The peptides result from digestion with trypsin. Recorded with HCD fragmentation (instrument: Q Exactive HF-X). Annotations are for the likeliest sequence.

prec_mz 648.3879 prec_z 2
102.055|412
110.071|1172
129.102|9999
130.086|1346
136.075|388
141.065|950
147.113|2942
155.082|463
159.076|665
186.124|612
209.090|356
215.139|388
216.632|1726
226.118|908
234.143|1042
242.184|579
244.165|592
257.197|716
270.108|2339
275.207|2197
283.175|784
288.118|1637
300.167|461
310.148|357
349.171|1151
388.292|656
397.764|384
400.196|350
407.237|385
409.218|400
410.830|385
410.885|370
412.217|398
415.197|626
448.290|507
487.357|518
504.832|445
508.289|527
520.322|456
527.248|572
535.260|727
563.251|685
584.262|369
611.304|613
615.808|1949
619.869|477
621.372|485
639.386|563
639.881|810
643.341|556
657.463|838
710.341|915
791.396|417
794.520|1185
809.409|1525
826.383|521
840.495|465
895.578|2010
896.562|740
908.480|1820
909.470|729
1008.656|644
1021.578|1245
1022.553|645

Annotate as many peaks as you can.
147.113 -> y1 +K, 275.207 -> y2 +K, 388.292 -> y3 +I, 487.357 -> y4 +V, 657.463 -> y6 +AV, 794.520 -> y7 +H, 397.764 -> y7++, 895.578 -> y8 +T, 448.290 -> y8++, 1008.656 -> y9 +I, 504.832 -> y9++, 619.869 -> y11++ +TE, 159.076 -> b2 +GT, 288.118 -> b3 +E, 710.341 -> b7, 809.409 -> b8 +V, 908.480 -> b9 +V, 1021.578 -> b10 +I, 129.102 -> y1-H2O, 130.086 -> y1-NH3, 257.197 -> y2-H2O, 141.065 -> b2-H2O, 270.108 -> b3-H2O, 791.396 -> b8-H2O, 639.386 -> p-H2O++, 639.881 -> p-NH3++, 215.139 -> IT internal, 242.184 -> IK internal, 310.148 -> THA internal, 407.237 -> HAVV internal, 409.218 -> THAV internal, 102.055 -> imm E, 110.071 -> imm H

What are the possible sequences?
GTEITHAVVIKK (0.99)

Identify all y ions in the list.
y1, y2, y3, y4, y6, y7, y8, y9 and y11.

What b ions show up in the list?
b2, b3, b7, b8, b9 and b10.